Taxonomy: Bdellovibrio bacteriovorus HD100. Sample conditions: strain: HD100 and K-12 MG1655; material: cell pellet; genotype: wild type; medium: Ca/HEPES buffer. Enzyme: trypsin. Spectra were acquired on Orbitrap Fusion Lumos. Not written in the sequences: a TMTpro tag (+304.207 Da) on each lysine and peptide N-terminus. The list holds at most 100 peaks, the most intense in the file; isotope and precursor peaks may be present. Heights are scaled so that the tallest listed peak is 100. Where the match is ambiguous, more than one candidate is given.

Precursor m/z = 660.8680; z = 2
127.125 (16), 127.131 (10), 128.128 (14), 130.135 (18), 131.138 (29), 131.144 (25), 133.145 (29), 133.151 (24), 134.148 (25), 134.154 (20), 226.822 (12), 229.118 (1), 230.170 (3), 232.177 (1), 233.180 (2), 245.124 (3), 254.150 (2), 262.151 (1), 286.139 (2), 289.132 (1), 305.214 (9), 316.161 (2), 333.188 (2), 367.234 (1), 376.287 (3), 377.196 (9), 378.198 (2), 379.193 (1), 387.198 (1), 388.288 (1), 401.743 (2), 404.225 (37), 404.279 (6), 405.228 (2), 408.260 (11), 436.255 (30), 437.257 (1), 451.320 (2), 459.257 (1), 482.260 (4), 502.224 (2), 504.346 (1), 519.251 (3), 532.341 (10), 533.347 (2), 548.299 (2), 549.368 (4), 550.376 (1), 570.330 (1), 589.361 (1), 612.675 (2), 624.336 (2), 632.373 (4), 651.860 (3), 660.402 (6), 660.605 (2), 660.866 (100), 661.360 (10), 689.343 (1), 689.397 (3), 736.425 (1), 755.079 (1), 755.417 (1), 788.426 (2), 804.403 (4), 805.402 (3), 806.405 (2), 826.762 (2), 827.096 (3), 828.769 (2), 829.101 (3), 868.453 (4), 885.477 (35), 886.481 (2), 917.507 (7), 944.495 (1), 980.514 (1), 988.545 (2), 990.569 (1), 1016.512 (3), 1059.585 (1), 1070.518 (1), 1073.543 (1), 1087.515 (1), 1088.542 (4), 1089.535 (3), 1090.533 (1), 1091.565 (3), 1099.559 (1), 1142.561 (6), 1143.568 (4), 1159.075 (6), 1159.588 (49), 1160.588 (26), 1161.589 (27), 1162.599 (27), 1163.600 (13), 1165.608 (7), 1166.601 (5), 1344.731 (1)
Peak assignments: y2 262.151; y3 333.188; y4 404.225; y5 519.251; y8 788.426; y9 885.477; b1 436.255; b3 632.373; b4 689.397; b6 917.507; b7 988.545; b8 1059.585; y2-NH3 245.124; y3-NH3 316.161; y4-NH3 387.198; y5-NH3 502.224; y9-NH3 868.453; a1 408.260; precursor-H2O++ 651.860; precursor++ 660.866; internal PVG 254.150; internal GID 286.139; internal PVGI 367.234; internal PVGID 482.260; whole tag 305.214; reporter ion 127.125; reporter ion 127.131; reporter ion 128.128; reporter ion 130.135; reporter ion 131.138; reporter ion 131.144; reporter ion 133.145; reporter ion 133.151; reporter ion 134.148; reporter ion 134.154; y4 13C 405.228; b1 13C 437.257; y9 13C 886.481
Sequence: MPVGIDAASR [almost certain]
Mods: only the fixed ones; Molecular formula: C50[13C]7H98N14[15N]2O17S; Calculated mass: 1319.7192 Da; From protein: EcxA zinc-binding domain-containing protein (Bd3137, Q6MIL8); Protein positions: 243-252